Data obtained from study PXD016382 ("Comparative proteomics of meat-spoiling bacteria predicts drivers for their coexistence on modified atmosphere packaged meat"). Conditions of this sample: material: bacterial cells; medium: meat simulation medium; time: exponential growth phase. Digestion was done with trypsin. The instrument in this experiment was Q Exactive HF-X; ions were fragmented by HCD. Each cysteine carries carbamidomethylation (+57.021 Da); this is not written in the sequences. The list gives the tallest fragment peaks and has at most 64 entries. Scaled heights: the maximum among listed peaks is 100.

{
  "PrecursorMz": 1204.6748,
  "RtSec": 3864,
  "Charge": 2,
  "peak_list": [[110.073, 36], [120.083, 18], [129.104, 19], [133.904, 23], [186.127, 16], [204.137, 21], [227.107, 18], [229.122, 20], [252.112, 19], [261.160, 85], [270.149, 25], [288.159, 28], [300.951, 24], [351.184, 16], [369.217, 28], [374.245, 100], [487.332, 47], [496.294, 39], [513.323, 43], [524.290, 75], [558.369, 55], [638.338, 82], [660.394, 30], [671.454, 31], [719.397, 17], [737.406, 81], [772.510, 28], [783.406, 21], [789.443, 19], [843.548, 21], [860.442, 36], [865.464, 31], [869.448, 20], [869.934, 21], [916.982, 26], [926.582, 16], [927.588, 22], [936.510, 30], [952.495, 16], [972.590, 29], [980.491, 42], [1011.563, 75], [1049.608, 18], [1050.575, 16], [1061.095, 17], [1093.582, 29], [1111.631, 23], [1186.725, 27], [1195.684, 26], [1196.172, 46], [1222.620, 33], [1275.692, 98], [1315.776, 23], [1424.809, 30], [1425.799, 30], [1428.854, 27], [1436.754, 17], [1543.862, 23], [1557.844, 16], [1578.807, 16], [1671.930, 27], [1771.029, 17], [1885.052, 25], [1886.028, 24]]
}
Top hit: SVTVHNVQDLETLEATLAILGGK
Match probability: 99%
Theoretical neutral mass: 2407.2959 Da; Precursor mass error: +16.3 ppm; Matched intensity: 74%; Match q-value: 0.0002; Source protein: Malonyl CoA-acyl carrier protein transacylase (fabD, A0A1D2KXC7); Protein positions: 289-311; Organism: Brochothrix thermosphacta
Annotated peaks: 110.073 Imm-H; 129.104 y1-H2O; 186.127 y2-H2O; 204.137 y2; 229.122 internal-DL; 252.112 internal-HN; 261.160 y3; 270.149 b3-H2O; 288.159 b3; 351.184 internal-VHN; 369.217 b4-H2O; 374.245 y4; 487.332 y5; 496.294 a5; 524.290 b5; 558.369 y6; 638.338 b6; 671.454 y7; 719.397 b7-H2O; 737.406 b7; 772.510 y8; 783.406 b14++; 843.548 y9; 860.442 b16-H2O++; 865.464 b8; 869.448 b16++; 916.982 b17-H2O++; 952.495 b18-H2O++; 972.590 y10; 980.491 b9; 1011.563 y19++; 1061.095 y20++; 1093.582 b10; 1111.631 y21++; 1186.725 y12; 1196.172 parent-NH3++; 1222.620 b11; 1315.776 y13; 1428.854 y14; 1436.754 b13; 1543.862 y15; 1671.930 y16; 1771.029 y17; 1885.052 y18